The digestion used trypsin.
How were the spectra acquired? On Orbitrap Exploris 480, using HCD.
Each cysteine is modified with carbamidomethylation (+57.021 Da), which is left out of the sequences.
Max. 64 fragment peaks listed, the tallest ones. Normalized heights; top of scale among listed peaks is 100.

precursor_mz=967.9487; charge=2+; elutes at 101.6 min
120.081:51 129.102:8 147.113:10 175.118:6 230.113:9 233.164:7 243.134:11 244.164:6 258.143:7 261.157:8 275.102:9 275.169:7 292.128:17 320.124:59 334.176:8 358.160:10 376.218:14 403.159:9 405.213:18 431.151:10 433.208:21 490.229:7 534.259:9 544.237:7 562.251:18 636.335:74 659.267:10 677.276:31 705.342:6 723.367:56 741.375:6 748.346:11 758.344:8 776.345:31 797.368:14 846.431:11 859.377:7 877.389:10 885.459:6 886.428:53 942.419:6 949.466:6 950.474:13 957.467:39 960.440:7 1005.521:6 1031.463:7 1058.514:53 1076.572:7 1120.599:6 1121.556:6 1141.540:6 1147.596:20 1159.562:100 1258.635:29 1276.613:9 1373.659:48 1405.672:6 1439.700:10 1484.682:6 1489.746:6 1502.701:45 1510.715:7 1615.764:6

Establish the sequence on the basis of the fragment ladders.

The precursor appears at m/z 967.9487 with charge 2+; its neutral mass is 1933.883 Da.

The y-ion series, read from the C-terminus, with a start of 19.018 (water plus a proton):
y1 147.113: +128.095 = K
y2 275.169: +128.056 = Q
y3 376.218: +101.049 = T
y5 636.335: +260.117 = a gap that fits L/I + M(+15.99), or P + Y (order open)
y6 723.367: +87.032 = S
y7 886.428: +163.061 = Y
y8 957.467: +71.039 = A
y9 1058.514: +101.047 = T
y10 1159.562: +101.048 = T
y11 1258.635: +99.073 = V
y12 1373.659: +115.024 = D
y13 1502.701: +129.042 = E
From the last y ion to the intact peptide (MH+): 432.19 = an unread stretch

Stepping through the b ions from the N-terminus, beginning from a proton (1.007):
b? 320.124: +319.117 = an unread stretch
b? 433.208: +113.084 = L/I
b? 562.251: +129.043 = E
b? 677.276: +115.025 = D
b? 776.345: +99.069 = V
b? 877.389: +101.044 = T

Partial sequence: <319.117>LEDVTTAYS<260.117>TQK. Mass does not tell L from I, so L stands for either.

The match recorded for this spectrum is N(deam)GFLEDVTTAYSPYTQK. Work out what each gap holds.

319.117 Da is N(deam)GF, whose residues add up to 319.117.
260.117 Da is PY, whose residues add up to 260.116.
Peptide mass: 1933.895 Da (calculated).

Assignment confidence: high
Peak assignments: y1 = 147.113 | y2 = 275.169 | y3 = 376.218 | y5 = 636.335 | y6 = 723.367 | y7 = 886.428 | y8 = 957.467 | y9 = 1058.514 | y10 = 1159.562 | y11 = 1258.635 | y12 = 1373.659 | y13 = 1502.701 | b3 = 320.124 | b4 = 433.208 | b5 = 562.251 | b6 = 677.276 | b7 = 776.345 | b8 = 877.389 | y1-H2O = 129.102 | y2-NH3 = 258.143 | y13-H2O = 1484.682 | b5-H2O = 544.237 | b6-H2O = 659.267 | b8-H2O = 859.377 | b10-H2O = 1031.463 | a3 = 292.128 | a4 = 405.213 | a5 = 534.259 | a7 = 748.346 | internal TQ = 230.113 | internal FL-CO = 233.164 | internal LE = 243.134 | internal FL = 261.157 | internal LED = 358.160 | internal PYTQ = 490.229 | imm F = 120.081